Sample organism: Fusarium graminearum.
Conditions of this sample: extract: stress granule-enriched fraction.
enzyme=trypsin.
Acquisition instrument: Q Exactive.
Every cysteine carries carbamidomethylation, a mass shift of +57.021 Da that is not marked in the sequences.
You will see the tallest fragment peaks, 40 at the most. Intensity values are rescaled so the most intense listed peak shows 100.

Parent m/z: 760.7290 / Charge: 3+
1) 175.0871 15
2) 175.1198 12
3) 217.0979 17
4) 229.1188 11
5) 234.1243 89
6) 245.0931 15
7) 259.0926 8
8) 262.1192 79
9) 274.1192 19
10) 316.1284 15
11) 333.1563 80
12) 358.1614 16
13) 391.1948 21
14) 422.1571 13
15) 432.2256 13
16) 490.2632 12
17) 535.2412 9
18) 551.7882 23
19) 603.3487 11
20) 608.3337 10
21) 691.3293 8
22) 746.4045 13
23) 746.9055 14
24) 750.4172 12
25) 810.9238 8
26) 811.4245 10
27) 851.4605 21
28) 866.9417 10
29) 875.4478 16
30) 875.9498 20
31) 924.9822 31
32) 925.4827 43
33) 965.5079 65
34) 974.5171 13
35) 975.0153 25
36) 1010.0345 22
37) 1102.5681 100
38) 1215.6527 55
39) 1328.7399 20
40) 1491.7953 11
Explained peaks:
- y_1, 175.1198
- y_3, 391.1948
- y_4, 490.2632
- y_5, 603.3487
- y_6, 750.4172
- y_7, 851.4605
- y_8, 965.5079
- y_9, 1102.5681
- y_9(2+), 551.7882
- y_10, 1215.6527
- y_10(2+), 608.3337
- y_11, 1328.7399
- y_12, 1491.7953
- y_12(2+), 746.4045
- y_13(2+), 810.9238
- y_14(2+), 875.4478
- y_15(2+), 924.9822
- y_16(2+), 974.5171
- y_17(2+), 1010.0345
- b_2, 262.1192
- b_3, 333.1563
- b_4, 432.2256
- y_14-NH3(2+), 866.9417
- b_2-NH3, 245.0931
- b_3-NH3, 316.1284
- a_2, 234.1243
- int. VE, 229.1188
- int. EE, 259.0926
- int. VEE, 358.1614
- int. EEY, 422.1571
- int. EEYL, 535.2412
- y_12(2+) 13C, 746.9055
- y_13(2+) 13C, 811.4245
- y_14(2+) 13C, 875.9498
- y_15(2+) 13C, 925.4827
- y_16(2+) 13C, 975.0153
Leading candidate: NFAVVEEYLLHNTFLVSER (prob. 99%)
Chemical formula: C105H158N26O31
Calculated monoisotopic mass: 2279.1586 Da
Precursor error: +2.9 ppm
Bonds covered: 16 of 18
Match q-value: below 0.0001
From protein: Uncharacterized protein (FUG_LOCUS421355, A0A2H3HCL8)
Protein positions: 136-154
Residues whose order the peaks leave open: N1-F2, S17-E18